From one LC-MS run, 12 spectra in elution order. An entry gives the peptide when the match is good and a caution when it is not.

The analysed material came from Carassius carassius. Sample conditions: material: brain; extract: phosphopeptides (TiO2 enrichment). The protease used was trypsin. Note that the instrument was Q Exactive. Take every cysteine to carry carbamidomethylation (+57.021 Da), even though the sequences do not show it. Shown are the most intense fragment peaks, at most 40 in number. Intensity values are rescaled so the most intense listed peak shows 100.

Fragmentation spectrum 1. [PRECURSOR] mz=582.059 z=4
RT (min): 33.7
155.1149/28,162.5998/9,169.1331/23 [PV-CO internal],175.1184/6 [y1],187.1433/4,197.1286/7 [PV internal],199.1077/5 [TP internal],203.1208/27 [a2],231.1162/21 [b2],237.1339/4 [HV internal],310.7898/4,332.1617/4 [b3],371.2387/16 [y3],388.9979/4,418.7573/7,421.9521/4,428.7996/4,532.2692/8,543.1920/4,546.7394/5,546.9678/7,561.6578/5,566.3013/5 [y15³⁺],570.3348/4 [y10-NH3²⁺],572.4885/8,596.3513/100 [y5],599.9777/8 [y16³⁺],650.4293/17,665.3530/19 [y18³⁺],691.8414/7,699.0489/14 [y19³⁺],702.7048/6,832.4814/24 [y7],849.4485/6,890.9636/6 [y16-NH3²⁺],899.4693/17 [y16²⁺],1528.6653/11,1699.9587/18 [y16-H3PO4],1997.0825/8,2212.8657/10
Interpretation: VMTPVTSGKTS[+79.9663]PVKHVPQPVR (prob. 0.50); VMTPVTS[+79.9663]GKTSPVKHVPQPVR (prob. 0.15); VMTPVTSGKT[+79.9663]SPVKHVPQPVR (prob. 0.10); VMTPVT[+79.9663]SGKTSPVKHVPQPVR (prob. 0.05)

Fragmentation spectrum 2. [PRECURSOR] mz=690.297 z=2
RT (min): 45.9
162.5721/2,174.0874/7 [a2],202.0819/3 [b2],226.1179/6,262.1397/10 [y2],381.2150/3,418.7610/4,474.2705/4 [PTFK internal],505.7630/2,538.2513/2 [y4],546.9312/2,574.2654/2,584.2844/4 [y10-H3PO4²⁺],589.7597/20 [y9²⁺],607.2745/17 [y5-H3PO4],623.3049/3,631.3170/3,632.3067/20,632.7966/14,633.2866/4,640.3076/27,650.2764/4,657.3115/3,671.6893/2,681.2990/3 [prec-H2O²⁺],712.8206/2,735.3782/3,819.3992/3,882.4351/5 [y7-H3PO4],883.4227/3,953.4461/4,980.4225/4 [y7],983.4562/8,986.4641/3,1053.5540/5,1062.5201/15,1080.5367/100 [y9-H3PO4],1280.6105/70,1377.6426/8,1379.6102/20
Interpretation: NSPTFKS[+79.9663]FEDK (prob. 0.99)
Elemental formula: C58H87N14O23P | Protein match: Tumor protein D54-like isoform X1 (LOC113041168, A0A6P6J558) | Position in protein: 182-192 | Order taken from the database: N1-S2, P3-T4, F5-S7, F8-E9, D10-K11

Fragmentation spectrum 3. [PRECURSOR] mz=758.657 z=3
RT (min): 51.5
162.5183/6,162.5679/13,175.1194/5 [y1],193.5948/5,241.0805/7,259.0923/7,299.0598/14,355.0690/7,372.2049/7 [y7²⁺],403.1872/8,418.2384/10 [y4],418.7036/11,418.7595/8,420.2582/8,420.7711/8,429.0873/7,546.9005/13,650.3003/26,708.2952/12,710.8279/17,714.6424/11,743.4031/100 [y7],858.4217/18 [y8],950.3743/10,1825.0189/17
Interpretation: KAEDEMSGTTS[+79.9663]QADPIDATAR (prob. 0.20); KAEDEMS[+79.9663]GTTSQADPIDATAR (prob. 0.15); KAEDEMSGTT[+79.9663]SQADPIDATAR (prob. 0.10); KAEDEMSGT[+79.9663]TSQADPIDATAR (prob. 0.10)

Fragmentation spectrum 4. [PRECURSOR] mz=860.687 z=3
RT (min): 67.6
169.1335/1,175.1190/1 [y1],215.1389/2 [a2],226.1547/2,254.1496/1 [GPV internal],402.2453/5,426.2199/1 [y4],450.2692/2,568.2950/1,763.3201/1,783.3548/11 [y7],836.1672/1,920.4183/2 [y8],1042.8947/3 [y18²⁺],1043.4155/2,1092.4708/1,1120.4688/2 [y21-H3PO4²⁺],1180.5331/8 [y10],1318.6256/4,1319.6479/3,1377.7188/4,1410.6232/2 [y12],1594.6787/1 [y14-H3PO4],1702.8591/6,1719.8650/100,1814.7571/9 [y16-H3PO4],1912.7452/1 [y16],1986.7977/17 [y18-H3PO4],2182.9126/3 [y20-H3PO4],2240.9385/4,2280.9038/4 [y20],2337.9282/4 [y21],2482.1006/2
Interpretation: EIGPVGDGYS[+79.9663]DTEPYHPMEGHGR (prob. 0.95)
Elemental formula: C107H155N30O41PS | Order taken from the database: E1-I2, P4-V5, G6-D7, G8-D11, T12-E13, P14-Y15, P17-E19, G20-G22

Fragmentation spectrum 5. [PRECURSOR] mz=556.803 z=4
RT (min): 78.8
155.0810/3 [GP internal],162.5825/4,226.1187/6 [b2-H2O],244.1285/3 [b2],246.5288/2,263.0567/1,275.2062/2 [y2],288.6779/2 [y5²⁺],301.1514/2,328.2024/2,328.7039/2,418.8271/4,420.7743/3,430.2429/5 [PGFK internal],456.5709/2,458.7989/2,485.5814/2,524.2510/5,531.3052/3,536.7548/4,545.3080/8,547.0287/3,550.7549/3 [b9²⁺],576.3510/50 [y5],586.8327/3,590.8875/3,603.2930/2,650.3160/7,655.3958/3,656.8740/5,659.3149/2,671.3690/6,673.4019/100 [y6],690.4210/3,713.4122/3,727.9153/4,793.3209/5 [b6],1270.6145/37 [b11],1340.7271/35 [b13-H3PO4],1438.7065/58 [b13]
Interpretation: DKS[+79.9663]PERPPLLGPALPPGFKK (prob. 0.90)
Elemental formula: C100H163N26O29P | Protein match: GPALPP motifs-containing protein 1 (gpalpp1, A0A6P6QA80) | Position in protein: 113-132 | Order taken from the database: D1-K2, S3-R6, P7-L9, L10-G11, P12-A13, P16-F18

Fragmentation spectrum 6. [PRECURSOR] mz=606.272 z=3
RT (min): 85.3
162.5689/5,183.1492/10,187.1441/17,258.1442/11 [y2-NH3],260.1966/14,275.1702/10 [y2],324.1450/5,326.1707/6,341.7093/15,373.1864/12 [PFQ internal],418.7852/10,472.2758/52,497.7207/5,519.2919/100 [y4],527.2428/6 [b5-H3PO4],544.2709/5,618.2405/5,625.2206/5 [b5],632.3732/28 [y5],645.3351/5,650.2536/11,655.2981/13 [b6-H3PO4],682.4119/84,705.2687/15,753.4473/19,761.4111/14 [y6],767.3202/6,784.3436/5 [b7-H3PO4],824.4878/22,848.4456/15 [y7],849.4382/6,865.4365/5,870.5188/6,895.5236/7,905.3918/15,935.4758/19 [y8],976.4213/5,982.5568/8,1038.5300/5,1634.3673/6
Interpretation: T[+79.9663]ISNEQESSELPFQK (prob. 0.65); TIS[+79.9663]NEQESSELPFQK (prob. 0.35)
Protein match: Reticulon (LOC113049099, A0A6P6K797) | Position in protein: 170-184

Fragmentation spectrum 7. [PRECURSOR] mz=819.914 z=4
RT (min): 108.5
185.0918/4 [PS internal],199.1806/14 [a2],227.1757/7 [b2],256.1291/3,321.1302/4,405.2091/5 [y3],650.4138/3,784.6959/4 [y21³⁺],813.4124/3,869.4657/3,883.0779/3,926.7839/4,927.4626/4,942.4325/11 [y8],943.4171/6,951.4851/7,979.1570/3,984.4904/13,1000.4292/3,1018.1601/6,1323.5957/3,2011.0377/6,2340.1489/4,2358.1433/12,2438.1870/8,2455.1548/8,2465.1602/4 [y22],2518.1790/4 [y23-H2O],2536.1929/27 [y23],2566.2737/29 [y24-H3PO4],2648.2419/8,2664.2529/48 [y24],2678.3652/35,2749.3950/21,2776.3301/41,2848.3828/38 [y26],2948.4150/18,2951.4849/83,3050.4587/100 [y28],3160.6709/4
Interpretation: LLTTAIQALSAARPEFIASRGS[+79.9663]PSTHDTER (prob. 0.30); LLTTAIQALS[+79.9663]AARPEFIASRGSPSTHDTER (prob. 0.20); LLTT[+79.9663]AIQALSAARPEFIASRGSPSTHDTER (prob. 0.10); LLT[+79.9663]TAIQALSAARPEFIASRGSPSTHDTER (prob. 0.10)

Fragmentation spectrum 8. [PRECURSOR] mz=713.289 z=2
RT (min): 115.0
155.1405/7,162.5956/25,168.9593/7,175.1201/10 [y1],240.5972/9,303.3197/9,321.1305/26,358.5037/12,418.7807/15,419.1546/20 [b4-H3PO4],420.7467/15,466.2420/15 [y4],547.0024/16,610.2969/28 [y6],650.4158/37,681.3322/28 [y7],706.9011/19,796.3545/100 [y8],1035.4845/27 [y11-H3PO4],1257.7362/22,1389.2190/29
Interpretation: [+42.0106]-SYGS[+79.9663]IDAGSFGSR (prob. 0.95); [+42.0106]-S[+79.9663]YGSIDAGSFGSR (prob. 0.05)
Elemental formula: C57H85N16O25P | Protein match: t-SNARE domain-containing protein 1 (tsnare1, A0A6P6R1Q5) | Position in protein: 2-14 | Order taken from the database: S1-I5, G8-S9, F10-S12

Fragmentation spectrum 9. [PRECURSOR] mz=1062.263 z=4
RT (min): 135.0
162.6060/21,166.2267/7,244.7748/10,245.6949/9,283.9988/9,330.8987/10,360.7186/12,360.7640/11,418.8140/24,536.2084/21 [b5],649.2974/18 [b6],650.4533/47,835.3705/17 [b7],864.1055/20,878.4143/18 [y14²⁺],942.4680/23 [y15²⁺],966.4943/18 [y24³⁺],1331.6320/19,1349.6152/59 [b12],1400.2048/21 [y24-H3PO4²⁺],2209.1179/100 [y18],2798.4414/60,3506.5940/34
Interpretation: [-17.0265]-QHGTELWLDSQAPLS[+79.9663]PTLPLDKHQDFFTQHTQTPLR (prob. 0.50); [-17.0265]-QHGTELWLDSQAPLSPT[+79.9663]LPLDKHQDFFTQHTQTPLR (prob. 0.05)

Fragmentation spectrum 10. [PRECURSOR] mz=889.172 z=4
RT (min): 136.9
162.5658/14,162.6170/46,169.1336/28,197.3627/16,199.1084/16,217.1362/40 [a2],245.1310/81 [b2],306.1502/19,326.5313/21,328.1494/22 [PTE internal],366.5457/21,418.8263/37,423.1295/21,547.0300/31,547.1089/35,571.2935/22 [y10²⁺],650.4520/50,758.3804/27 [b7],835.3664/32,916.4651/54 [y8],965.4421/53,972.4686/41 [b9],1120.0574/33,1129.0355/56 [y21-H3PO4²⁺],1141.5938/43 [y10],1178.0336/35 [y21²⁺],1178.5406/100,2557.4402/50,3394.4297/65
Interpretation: IMVSPTEVDLNPET[+79.9663]VFLDASSSPQPTPATHHR (prob. 0.25); IMVSPTEVDLNPETVFLDASSS[+79.9663]PQPTPATHHR (prob. 0.20); IMVSPTEVDLNPETVFLDAS[+79.9663]SSPQPTPATHHR (prob. 0.10)

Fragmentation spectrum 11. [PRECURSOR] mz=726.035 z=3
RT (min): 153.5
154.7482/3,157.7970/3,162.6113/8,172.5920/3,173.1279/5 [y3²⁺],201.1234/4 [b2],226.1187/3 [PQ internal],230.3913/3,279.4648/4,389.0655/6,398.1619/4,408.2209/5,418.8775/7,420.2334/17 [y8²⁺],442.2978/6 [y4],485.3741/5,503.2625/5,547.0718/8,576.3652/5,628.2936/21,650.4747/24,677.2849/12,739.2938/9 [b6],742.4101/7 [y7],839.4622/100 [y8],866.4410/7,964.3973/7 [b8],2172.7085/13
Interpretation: SIS[+79.9663]IEEPQLFIPDNAPVVK (prob. 0.85); S[+79.9663]ISIEEPQLFIPDNAPVVK (prob. 0.05)
Elemental formula: C96H155N22O33P | Protein match: LOW QUALITY PROTEIN: PHD finger protein 3-like (LOC113071619, A0A6P6MVU2) | Position in protein: 487-505 | Order taken from the database: S1-I2, S3-E6, P7-Q8, L9-I11, D13-A15, V17-K19

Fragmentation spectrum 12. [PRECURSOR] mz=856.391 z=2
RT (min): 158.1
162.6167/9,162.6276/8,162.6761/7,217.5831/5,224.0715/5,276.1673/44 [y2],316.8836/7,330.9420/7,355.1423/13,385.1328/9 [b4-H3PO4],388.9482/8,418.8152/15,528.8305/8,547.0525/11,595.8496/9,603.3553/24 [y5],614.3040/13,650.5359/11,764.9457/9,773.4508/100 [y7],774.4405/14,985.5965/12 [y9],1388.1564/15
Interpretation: AES[+79.9663]DEDLVGLLVDTR (prob. 0.90)
Elemental formula: C68H115N18O31P | Order taken from the database: A1-D6, L7-V8, G9-L10, L11-D13, T14-R15